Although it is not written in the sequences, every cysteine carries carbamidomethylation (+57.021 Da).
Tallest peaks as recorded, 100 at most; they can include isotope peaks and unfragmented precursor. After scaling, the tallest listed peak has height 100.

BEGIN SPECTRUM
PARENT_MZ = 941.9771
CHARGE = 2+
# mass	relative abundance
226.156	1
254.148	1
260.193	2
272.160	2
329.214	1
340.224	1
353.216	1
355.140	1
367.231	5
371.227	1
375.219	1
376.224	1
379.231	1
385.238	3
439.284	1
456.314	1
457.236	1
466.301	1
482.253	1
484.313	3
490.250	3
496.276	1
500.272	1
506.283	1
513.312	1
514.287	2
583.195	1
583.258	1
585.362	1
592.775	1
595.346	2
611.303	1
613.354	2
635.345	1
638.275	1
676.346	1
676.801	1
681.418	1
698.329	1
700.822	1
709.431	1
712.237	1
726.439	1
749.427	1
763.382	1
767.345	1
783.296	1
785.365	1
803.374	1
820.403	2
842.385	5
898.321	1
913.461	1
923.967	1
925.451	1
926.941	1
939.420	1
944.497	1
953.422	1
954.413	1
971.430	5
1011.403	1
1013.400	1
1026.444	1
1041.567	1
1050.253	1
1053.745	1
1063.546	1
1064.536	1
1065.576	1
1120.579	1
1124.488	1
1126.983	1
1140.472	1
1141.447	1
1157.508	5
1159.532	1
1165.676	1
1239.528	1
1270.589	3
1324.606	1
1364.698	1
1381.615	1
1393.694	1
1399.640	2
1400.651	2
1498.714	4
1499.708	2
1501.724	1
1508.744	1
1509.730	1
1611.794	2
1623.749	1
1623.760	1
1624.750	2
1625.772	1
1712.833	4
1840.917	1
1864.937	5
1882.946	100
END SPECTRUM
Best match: GLTLVELWEGSSVDDIK with a sodium ion in place of a proton (+21.982 Da) (unlocalised) (confidence 0.90)
Precursor neutral mass: 1881.940 Da
Peak labels: 254.15 b3-18; 260.19 y2; 272.16 b3; 367.23 b4-18; 375.22 y3; 456.31 a5; 466.30 b5-18; 484.31 b5; 490.25 y4; 585.36 a6; 595.35 b6-18; 613.35 b6; 676.35 y6; 726.44 b7; 763.38 y7; 803.37 y8-17; 820.40 y8; 913.46 y16(2+); 953.42 y9-18; 971.43 y9; 1063.55 b9; 1140.47 y10-17; 1157.51 y10; 1270.59 y11; 1381.62 y12-18; 1393.69 b13; 1399.64 y12; 1400.65 y12 M+1; 1498.71 y13; 1499.71 y13 M+1; 1611.79 y14; 1623.75 b15; 1624.75 b15 M+1; 1712.83 y15; 1882.95 precursor

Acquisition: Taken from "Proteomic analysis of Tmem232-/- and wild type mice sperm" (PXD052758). Species: Mus musculus. Sample conditions: material: sperm from caudal epididymis; time: 8 weeks old; multiplexed genotypes: Tmem232 knockout and wild type. Proteins were cut into peptides with trypsin. The experiment used timsTOF Pro as its mass spectrometer. The software merged each recognised isotope cluster into one peak at charge 1.